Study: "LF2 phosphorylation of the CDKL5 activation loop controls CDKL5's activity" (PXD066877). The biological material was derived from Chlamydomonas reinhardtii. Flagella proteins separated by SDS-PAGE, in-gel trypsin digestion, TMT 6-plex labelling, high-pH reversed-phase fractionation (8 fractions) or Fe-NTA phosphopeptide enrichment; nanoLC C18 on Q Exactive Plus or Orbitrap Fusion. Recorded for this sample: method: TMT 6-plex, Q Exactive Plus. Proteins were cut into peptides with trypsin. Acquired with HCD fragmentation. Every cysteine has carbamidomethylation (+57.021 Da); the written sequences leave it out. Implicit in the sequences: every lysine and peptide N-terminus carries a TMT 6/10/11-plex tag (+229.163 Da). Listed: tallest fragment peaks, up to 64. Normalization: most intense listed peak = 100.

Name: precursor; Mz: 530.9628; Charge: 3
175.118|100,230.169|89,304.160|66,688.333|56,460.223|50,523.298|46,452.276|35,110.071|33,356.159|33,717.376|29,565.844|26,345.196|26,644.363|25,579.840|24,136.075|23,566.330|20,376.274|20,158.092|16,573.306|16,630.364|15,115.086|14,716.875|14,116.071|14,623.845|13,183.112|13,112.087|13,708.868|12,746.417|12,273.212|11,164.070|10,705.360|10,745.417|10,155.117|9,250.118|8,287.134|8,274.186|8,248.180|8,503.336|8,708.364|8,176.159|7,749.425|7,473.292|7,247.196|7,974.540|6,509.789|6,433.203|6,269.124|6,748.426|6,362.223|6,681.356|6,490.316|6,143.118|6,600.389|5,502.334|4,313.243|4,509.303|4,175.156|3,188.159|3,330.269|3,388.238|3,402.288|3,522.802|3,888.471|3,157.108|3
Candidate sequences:
  DDLDKLEER (prob. 99%)
Modified residues: only the fixed ones
Chemical formula: C62[13C]8H117N15[15N]2O24
Theoretical neutral mass: 1589.8666 Da
Matched intensity: 59%
Bond coverage: 8 of 8
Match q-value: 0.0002
Taxon: Chlamydomonas reinhardtii
Precursor neutral mass: 1589.867 Da
Interpreted peaks: {"175.12": "y1", "230.17": "whole tag", "304.16": "y2", "688.33": "b4", "460.22": "b2", "523.30": "b5++", "452.28": "y5++", "345.20": "b1", "644.36": "b7++", "579.84": "b6++", "566.33": "y7++", "158.09": "y1-NH3", "573.31": "b3", "623.85": "y8++", "112.09": "R-NH3 immonium", "287.13": "y2-NH3", "473.29": "internal-DK", "509.79": "y6++", "433.20": "y3", "600.39": "internal-KLE", "157.11": "y1-H2O"}